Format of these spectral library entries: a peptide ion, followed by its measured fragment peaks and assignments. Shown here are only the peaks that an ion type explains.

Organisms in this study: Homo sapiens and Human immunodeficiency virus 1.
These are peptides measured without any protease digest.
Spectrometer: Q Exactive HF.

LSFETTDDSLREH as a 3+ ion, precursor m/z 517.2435
120.081 = 10000 imm F
1073.485 = 3253 y9
110.071 = 2511 imm H
972.438 = 1964 y8
871.390 = 1829 y7
173.129 = 1544 a2
1184.516 = 1259 y10-H2O
1436.629 = 1181 y12
1202.527 = 1172 y10
1349.595 = 1153 y11
201.123 = 1075 b2
156.077 = 1054 y1
641.337 = 988 y5
756.363 = 946 y6
Estimated probability: 0.99

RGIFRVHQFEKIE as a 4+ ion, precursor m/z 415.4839
866.510 = 10000 b7
838.515 = 6250 a7
1270.679 = 4827 b10
1658.911 = 4180 p
994.569 = 3684 b8
1398.774 = 2856 b11
630.383 = 2257 b5
120.081 = 2140 imm F
148.060 = 1804 y1
775.399 = 1621 y6-H2O
1113.642 = 1542 a9
1253.653 = 1443 b10-NH3
240.134 = 1322 internal EK-H2O
1242.685 = 1316 a10
130.050 = 1262 y1-H2O
1381.749 = 1231 b11-NH3
729.452 = 1063 b6
966.574 = 1026 a8
1511.859 = 1012 b12
389.239 = 953 y3
1141.635 = 898 b9
665.350 = 766 y5
518.282 = 594 y4
701.457 = 577 a6
261.145 = 547 y2
849.482 = 525 b7-NH3
1483.864 = 483 a12
500.271 = 466 y4-H2O
518.298 = 460 internal FEKI
712.424 = 436 b6-NH3
327.214 = 425 b3
977.542 = 361 b8-NH3
1124.611 = 316 b9-NH3
405.213 = 302 internal FEK
258.145 = 294 internal EK
474.282 = 238 b4
299.219 = 235 a3
277.118 = 223 internal FE
259.108 = 206 internal FE-H2O
776.381 = 177 y6-NH3
Estimated probability: 0.99

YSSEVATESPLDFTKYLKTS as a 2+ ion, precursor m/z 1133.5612
2266.108 = 10000 p
1700.874 = 5405 y15
1312.714 = 4954 y11
1399.746 = 4734 y12
1629.837 = 4050 y14
335.192 = 2368 y3
1931.927 = 2269 b17
1528.787 = 2150 y13
987.551 = 1929 y8
467.177 = 1412 b4
611.340 = 1133 y5
449.166 = 1130 b4-H2O
403.182 = 1047 internal SSEV
849.361 = 1022 b8-H2O
566.245 = 903 b5
448.276 = 901 y4
316.150 = 896 internal SEV
739.433 = 880 y6
538.250 = 870 a5
1799.938 = 859 y16
548.235 = 851 b5-H2O
637.282 = 811 b6
840.480 = 804 y7
936.391 = 802 b9-H2O
1682.854 = 695 y15-H2O
217.082 = 677 internal SE
720.320 = 677 b7-H2O
320.124 = 672 b3-H2O
1102.574 = 662 y9
1818.839 = 650 b16
619.272 = 648 b6-H2O
954.403 = 645 b9
867.373 = 590 b8
251.103 = 573 b2
1510.776 = 545 y13-H2O
702.380 = 508 internal PLDFTK
304.114 = 500 internal SSE
242.186 = 495 internal LK
1381.735 = 461 y12-H2O
1655.778 = 450 b15
1294.704 = 447 y11-H2O
286.103 = 442 internal SSE-H2O
2016.013 = 438 y18
1800.827 = 437 b16-H2O
609.288 = 357 a6
Estimated probability: 0.99

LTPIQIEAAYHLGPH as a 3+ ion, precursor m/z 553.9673
183.149 = 10000 internal PI-CO
1445.752 = 8999 y13
994.473 = 6201 y9
1107.557 = 5391 y10
865.431 = 5112 y8
187.144 = 4836 a2
339.203 = 4705 internal PIQ
136.076 = 3936 imm Y
211.144 = 3655 internal PI
215.139 = 3484 b2
1235.617 = 3484 y11
560.294 = 3235 y5
794.394 = 3076 y7
423.235 = 2703 y4
156.077 = 2455 y1
310.151 = 2417 y3
723.351 = 2225 y6
242.150 = 2162 internal IQ
976.463 = 1671 y9-H2O
214.155 = 1497 internal IQ-CO
1348.702 = 1375 y12
253.130 = 1152 y2
652.366 = 945 internal PIQIEA
452.286 = 901 internal PIQI
201.087 = 821 internal EA
581.329 = 773 internal PIQIE
197.128 = 762 b2-H2O
243.134 = 706 internal IE
225.123 = 686 internal IE-H2O
1546.797 = 654 y14
Estimated probability: 0.99